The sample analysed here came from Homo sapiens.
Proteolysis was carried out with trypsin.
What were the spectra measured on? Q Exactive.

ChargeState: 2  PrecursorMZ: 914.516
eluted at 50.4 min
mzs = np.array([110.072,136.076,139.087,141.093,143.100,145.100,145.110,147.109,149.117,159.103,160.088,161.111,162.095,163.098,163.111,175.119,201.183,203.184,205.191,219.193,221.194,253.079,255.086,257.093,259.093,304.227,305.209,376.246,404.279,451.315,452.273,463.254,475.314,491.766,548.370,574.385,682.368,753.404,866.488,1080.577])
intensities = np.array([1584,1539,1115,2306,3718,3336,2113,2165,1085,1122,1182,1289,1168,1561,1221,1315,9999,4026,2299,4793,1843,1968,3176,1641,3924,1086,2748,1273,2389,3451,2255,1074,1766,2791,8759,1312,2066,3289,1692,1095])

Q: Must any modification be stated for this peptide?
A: Yes, the following: an iTRAQ 8-plex tag on the N-terminus and an iTRAQ 8-plex tag on K11.

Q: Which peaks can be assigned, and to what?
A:
305.21,intact tag
451.32,y1
452.27,b1
548.37,y2
682.37,b3
753.40,b4
866.49,b5
1080.58,b7

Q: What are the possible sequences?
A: [+304.2054]-FTEAIVDAEPK[+304.2054]
Probability: 0.99

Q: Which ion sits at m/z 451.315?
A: The m/z 451.315 peak is y1, meaning the last residue (K), charge 1+.

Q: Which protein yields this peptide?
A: Target of Nesh-SH3 (ABI3BP, Q7Z7G0), residues 81 to 91.

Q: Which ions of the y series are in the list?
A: y1 and y2.